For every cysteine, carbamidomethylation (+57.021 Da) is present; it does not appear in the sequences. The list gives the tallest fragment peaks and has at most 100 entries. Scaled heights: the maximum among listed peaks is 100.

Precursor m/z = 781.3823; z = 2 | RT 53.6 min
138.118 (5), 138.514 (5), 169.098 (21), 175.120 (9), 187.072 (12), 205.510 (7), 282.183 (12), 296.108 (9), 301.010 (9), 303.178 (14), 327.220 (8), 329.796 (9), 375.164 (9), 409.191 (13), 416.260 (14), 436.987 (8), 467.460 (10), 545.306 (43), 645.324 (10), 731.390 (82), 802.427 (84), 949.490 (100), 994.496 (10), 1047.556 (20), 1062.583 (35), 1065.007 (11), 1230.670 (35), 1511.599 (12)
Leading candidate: (ac)-ECPALFAWEIQR
Probability: 0.99
Chemical formula: C71H104N18O20S
Theoretical neutral mass: 1560.7395 Da
Source protein: Paired box protein Pax-4 (PAX4, O43316)
Protein's organism: Homo sapiens
Order taken from the database: E1-C2, P3-A4
Annotated peaks: 169.098 is int. PA | 175.120 is y1 | 282.183 is int. PAL | 303.178 is y2 | 416.260 is y3 | 545.306 is y4 | 731.390 is y5 | 802.427 is y6 | 949.490 is y7 | 1062.583 is y8 | 1230.670 is y10

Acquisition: Organism: Homo sapiens. The fragments were produced by HCD.